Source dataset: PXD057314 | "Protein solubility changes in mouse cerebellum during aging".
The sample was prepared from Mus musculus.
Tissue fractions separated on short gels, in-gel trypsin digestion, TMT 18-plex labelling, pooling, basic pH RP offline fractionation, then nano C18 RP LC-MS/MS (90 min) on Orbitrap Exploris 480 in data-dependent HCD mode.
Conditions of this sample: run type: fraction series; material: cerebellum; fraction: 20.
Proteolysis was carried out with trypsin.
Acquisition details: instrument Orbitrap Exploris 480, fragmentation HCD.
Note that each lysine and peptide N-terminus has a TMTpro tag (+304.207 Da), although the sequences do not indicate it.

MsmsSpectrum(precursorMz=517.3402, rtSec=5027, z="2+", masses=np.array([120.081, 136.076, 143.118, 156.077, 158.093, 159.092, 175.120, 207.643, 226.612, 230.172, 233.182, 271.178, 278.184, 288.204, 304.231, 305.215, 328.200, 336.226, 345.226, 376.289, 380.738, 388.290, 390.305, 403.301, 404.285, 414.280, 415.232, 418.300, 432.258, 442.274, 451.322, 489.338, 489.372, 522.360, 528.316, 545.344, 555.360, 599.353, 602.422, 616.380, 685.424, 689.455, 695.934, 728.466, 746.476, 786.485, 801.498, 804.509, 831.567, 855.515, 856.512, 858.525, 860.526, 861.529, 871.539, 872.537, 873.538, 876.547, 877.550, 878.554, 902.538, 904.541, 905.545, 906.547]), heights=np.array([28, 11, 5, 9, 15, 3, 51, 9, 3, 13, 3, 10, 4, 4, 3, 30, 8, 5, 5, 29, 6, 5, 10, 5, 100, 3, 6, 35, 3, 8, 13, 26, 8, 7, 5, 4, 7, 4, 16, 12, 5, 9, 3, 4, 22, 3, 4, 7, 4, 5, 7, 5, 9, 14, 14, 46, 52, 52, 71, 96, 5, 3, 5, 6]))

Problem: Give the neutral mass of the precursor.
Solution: Computed: 1032.666 Da. Method: (m/z − 1.00728) × 2.

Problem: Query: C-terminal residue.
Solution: R = arginine.

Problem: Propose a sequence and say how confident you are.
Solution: LALSGLR - 0.99

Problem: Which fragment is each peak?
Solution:
y(1): 175.120
b(1): 418.300
intact tag: 305.215
b(2): 489.338
b(5): 746.476
b(3): 602.422
y(1)-17: 158.093
y(6): 616.380
y(2)-17: 271.178
a(1): 390.305
b(4): 689.455
y(3)-17: 328.200
y(4)-17: 415.232
y(5)-17: 528.316
y(3): 345.226
y(2): 288.204
b(5)-18: 728.466
y(5): 545.344
y(6)-17: 599.353
y(4): 432.258